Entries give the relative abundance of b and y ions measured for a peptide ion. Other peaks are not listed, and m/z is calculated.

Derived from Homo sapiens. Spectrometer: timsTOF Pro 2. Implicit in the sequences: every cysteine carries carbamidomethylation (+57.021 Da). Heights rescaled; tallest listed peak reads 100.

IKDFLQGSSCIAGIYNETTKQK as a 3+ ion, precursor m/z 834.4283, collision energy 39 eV
357.213 <47> (b3)
403.266 <38> (y3)
504.282 <25> (b4)
504.314 <42> (y4)
506.259 <27> (y8++)
562.801 <69> (y9++)
568.774 <44> (b10++)
591.312 <22> (y10++)
605.362 <35> (y5)
617.366 <37> (b5)
625.316 <47> (b11++)
626.830 <100> (y11++)
683.372 <52> (y12++)
689.345 <39> (b13++)
734.404 <27> (y6)
745.424 <43> (b6)
763.388 <19> (y13++)
802.446 <20> (b7)
848.447 <16> (y7)
878.930 <37> (y16++)
884.440 <29> (b16++)
889.478 <29> (b8)
942.960 <53> (y17++)
948.962 <30> (b17++)
976.510 <24> (b9)
999.485 <43> (b18++)
999.502 <63> (y18++)
1011.511 <26> (y8)
1073.036 <11> (y19++)
1130.549 <36> (y20++)
1136.541 <6> (b10)
1181.616 <81> (y10)
1194.597 <36> (y21++)
1249.625 <43> (b11)
1252.653 <23> (y11)
1320.662 <40> (b12)
1365.737 <27> (y12)
1490.767 <41> (b14)

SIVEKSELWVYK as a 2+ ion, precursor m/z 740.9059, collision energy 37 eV
310.176 <82> (y2)
644.361 <76> (b6)
708.408 <86> (y5)
886.488 <76> (b8)
924.483 <13> (y7)
1052.578 <100> (y8)
1072.567 <42> (b9)
1171.636 <49> (b10)
1181.620 <80> (y9)
1334.699 <13> (b11)

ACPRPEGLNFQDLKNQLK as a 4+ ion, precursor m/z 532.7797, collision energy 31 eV
260.197 <49> (y2)
388.255 <61> (y3)
485.229 <22> (b4)
498.240 <20> (b9++)
502.298 <100> (y4)
567.319 <54> (y9++)
582.282 <41> (b5)
630.393 <48> (y5)
711.324 <29> (b6)
743.477 <42> (y6)
768.346 <45> (b7)
822.441 <54> (y14++)
858.504 <97> (y7)
881.430 <40> (b8)
986.563 <51> (y8)
995.473 <62> (b9)
1133.631 <46> (y9)

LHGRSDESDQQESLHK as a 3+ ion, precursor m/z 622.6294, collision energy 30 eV
251.150 <72> (b2)
284.172 <86> (y2)
333.670 <71> (b6++)
398.191 <33> (b7++)
435.227 <48> (y7++)
484.288 <44> (y4)
499.220 <56> (b9++)
563.250 <58> (b10++)
613.330 <39> (y5)
627.279 <77> (b11++)
666.332 <12> (b6)
691.800 <37> (b12++)
735.316 <20> (b13++)
741.389 <45> (y6)
779.858 <27> (y13++)
795.374 <32> (b7)
808.369 <100> (y14++)
869.448 <43> (y7)
876.898 <71> (y15++)
882.406 <23> (b8)
984.474 <25> (y8)
997.433 <33> (b9)
1071.506 <17> (y9)
1125.492 <69> (b10)
1200.549 <5> (y10)

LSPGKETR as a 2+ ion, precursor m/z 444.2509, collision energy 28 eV
276.167 <20> (y2)
405.209 <23> (y3)
533.304 <25> (y4)
590.326 <100> (y5)
687.378 <90> (y6)
774.410 <12> (y7)

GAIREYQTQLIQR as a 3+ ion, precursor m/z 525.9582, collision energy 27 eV
416.262 <100> (y3)
524.265 <61> (b9++)
529.346 <67> (y4)
657.404 <55> (y5)
690.357 <23> (b6)
758.452 <43> (y6)
759.923 <16> (y12++)
818.416 <62> (b7)

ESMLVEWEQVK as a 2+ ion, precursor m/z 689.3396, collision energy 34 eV
348.122 <73> (b3)
374.240 <44> (y3)
461.206 <43> (b4)
503.282 <42> (y4)
560.275 <40> (b5)
689.317 <37> (b6)
689.362 <64> (y5)
818.404 <100> (y6)
917.473 <88> (y7)
1004.439 <21> (b8)
1030.557 <39> (y8)
1161.597 <22> (y9)
1248.629 <41> (y10)

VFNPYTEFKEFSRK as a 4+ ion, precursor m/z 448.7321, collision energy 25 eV
361.187 <36> (b3)
397.730 <55> (y6++)
458.240 <32> (b4)
471.264 <36> (y7++)
537.314 <100> (y4)
586.309 <42> (y9++)
666.357 <93> (y5)
667.841 <43> (y10++)
716.367 <35> (y11++)
722.351 <33> (b6)
773.388 <78> (y12++)
794.452 <56> (y6)
941.520 <20> (y7)
1070.563 <19> (y8)
1171.611 <5> (y9)